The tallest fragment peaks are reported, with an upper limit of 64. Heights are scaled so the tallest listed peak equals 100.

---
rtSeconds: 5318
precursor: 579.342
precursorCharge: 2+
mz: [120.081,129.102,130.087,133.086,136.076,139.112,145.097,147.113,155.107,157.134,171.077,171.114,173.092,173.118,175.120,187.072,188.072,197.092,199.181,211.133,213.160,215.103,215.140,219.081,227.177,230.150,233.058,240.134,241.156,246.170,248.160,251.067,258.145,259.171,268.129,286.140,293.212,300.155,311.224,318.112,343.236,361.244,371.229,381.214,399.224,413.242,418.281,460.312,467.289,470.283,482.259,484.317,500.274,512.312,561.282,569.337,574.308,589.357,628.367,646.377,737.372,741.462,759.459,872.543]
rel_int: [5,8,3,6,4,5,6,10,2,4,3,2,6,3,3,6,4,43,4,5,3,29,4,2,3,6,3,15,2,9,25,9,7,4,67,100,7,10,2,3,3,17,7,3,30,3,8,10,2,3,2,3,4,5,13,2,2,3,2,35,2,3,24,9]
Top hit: (+42.01)-ATALLGEVLTK
Posterior probability: 0.99
Molecular formula: C52H92N12O17 | Explained intensity: 77% | Cleavages seen: 9 of 10 | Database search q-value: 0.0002 | From protein: Thop1 protein (PTSG_13259, F2UG91) | Species: Salpingoeca rosetta | Stretches of unproven order: A1-T2
Ion assignments: 129.102 is y(1)-H2O, 130.087 is y(1)-NH3, 145.097 is internal-TA-CO, 147.113 is y(1), 171.114 is internal-LG, 173.092 is internal-TA, 187.072 is internal-GE, 197.092 is b(2)-H2O, 199.181 is internal-LL-CO, 213.160 is internal-VL, 215.103 is b(2), 215.140 is internal-LT, 227.177 is internal-LL, 230.150 is y(2)-H2O, 248.160 is y(2), 258.145 is a(3), 268.129 is b(3)-H2O, 286.140 is b(3), 300.155 is internal-LGE, 343.236 is y(3)-H2O, 361.244 is y(3), 371.229 is y(7)-H2O++, 381.214 is b(4)-H2O, 399.224 is b(4), 413.242 is internal-LLGE, 460.312 is y(4), 512.312 is b(5), 589.357 is y(5), 628.367 is y(6)-H2O, 646.377 is y(6), 759.459 is y(7), 872.543 is y(8)

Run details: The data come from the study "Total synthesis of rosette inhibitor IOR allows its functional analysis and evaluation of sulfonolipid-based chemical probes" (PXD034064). Proteolytic enzyme: trypsin.